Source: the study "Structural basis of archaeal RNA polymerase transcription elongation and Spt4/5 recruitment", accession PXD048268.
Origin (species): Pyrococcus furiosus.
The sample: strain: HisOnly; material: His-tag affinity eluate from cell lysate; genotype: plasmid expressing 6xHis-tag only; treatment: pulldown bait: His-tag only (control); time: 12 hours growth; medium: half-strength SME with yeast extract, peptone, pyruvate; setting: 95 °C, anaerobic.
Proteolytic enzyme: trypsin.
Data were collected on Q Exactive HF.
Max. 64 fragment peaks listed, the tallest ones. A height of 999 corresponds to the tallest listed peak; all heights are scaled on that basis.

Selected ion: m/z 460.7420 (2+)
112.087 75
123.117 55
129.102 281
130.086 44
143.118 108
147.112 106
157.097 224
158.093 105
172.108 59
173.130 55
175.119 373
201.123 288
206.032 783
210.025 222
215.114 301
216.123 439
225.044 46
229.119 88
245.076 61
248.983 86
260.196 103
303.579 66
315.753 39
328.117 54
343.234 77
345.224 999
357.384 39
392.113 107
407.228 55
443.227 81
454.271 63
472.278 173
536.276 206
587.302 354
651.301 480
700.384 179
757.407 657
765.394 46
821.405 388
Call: VGIDEM(ox)LK, probability 0.99
Elemental formula: C39H69N9O14S
Matched intensity: 43%
Bond coverage: 7 of 7
Source protein: CRISPR system Cmr subunit Cmr2 (cmr2, Q8U1S6)
Residues: 805-812
Residues the ladder does not order: none
Fragment assignments:
- y7-CH4SO, 757.407
- y5, 651.301
- y7, 821.405
- y5-CH4SO, 587.302
- a2, 129.102
- b2, 157.097
- y4, 536.276
- y6-CH4SO, 700.384
- y4-CH4SO, 472.278
- internal DEM(ox), 392.113
- y1, 147.112
- y2, 260.196
- y3-CH4SO, 343.234
- y3, 407.228
- y1-NH3, 130.086